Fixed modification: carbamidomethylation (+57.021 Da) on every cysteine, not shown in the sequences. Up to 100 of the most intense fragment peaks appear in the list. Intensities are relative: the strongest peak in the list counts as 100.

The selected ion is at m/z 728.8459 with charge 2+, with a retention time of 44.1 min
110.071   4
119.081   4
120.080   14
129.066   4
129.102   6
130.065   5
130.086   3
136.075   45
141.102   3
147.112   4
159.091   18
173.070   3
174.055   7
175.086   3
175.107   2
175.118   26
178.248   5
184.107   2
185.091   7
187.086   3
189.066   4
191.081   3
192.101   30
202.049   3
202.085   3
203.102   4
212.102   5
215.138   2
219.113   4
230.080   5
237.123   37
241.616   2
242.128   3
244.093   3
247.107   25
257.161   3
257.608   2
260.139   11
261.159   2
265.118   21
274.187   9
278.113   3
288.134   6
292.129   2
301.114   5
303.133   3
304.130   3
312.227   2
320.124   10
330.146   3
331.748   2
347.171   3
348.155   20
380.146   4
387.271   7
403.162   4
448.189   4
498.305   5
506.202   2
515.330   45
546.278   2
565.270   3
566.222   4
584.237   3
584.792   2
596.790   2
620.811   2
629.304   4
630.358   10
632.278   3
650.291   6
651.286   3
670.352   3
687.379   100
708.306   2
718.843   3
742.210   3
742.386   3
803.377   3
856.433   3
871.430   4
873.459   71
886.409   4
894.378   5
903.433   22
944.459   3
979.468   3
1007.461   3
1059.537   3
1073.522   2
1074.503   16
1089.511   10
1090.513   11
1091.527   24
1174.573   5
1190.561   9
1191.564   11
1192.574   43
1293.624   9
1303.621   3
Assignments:
175.118	y1
274.187	y2
387.271	y3
515.330	y4
630.358	y5
687.379	y6
873.459	y7
1091.527	y8
1192.574	y9
596.790	y9²⁺
1293.624	y10
265.118	b2
584.237	b4
257.161	y2-NH3
498.305	y4-NH3
670.352	y6-NH3
856.433	y7-NH3
1073.522	y8-H2O
1074.503	y8-NH3
1174.573	y9-H2O
247.107	b2-H2O
348.155	b3-H2O
566.222	b4-H2O
237.123	a2
175.107	int TT-CO
185.091	int TT-H2O
203.102	int TT
244.093	int DQ
292.129	int TW(diox)-CO
301.114	int GDQ
320.124	int TW(diox)
506.202	int TW(diox)W
136.075	imm(Y)
159.091	imm(W)
Rank 1: YTTW(diox)WGDQLVR, probability 90%
Modifications: dioxidation on W4
Error: -0.7 ppm
Explained intensity: 65%
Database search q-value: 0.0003
Residues whose order the peaks leave open: none

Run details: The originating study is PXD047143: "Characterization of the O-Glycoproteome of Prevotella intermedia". Organism(s): Prevotella intermedia ATCC 25611 = DSM 20706. The sample: strain: ATCC 25611. For digestion, trypsin was used. Run on Orbitrap Fusion Lumos.